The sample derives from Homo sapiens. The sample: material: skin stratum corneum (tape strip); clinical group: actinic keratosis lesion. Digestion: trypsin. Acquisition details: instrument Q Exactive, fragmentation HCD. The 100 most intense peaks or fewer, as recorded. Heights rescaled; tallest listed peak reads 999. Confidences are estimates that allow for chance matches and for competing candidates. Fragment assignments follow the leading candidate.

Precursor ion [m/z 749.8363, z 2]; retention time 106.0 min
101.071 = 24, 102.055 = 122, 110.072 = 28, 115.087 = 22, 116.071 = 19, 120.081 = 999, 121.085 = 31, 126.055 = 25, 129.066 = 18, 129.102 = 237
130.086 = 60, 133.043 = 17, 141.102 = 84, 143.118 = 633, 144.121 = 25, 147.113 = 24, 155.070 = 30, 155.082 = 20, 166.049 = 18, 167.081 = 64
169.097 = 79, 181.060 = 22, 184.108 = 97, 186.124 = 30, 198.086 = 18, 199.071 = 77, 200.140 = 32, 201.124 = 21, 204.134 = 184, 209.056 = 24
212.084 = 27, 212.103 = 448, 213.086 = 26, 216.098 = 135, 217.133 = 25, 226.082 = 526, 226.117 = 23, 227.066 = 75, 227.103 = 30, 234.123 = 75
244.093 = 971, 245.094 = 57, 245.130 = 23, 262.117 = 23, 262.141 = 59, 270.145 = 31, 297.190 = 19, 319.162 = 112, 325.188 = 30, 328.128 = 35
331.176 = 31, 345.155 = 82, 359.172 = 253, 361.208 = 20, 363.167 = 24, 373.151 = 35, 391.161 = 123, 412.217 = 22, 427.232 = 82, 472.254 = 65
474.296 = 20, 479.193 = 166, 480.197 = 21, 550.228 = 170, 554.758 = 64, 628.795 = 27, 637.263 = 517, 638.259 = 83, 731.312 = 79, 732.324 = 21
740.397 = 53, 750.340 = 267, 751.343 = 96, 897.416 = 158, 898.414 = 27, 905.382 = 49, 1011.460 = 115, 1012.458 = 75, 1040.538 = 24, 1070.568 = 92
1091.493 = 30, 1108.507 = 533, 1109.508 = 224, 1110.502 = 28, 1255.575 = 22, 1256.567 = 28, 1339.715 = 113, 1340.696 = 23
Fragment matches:
120.081  Imm-F
244.093  b2
1108.507  y9
226.082  b2-H2O
637.263  y5
212.103  PN internal
359.172  NFP internal
129.102  y1-H2O
1109.508  y9 iso1
550.228  y4
479.193  y3
897.416  y7
216.098  a2
391.161  b3
102.055  a1
1011.460  y8
319.162  y2
184.108  PN-CO internal
731.312  b6-H2O
227.066  b2-NH3
1012.458  y8 iso1
234.123  NF-CO internal
472.254  PNFL internal
554.758  y9++
130.086  y1-NH3
245.094  b2 iso1
373.151  b3-H2O
121.085  Imm-F iso1
1091.493  y9-NH3
1256.567  y10 iso1
1110.502  y9 iso2
898.414  y7 iso1
217.133  FP-CO internal
363.167  a3
147.113  y1
245.130  FP internal
262.117  NF internal
1255.575  y10
201.124  LS internal
480.197  y3 iso1
133.043  Imm-C(cam)
Matches:
1. ENFPNFLSAC(cam)D(cam)K [0.75]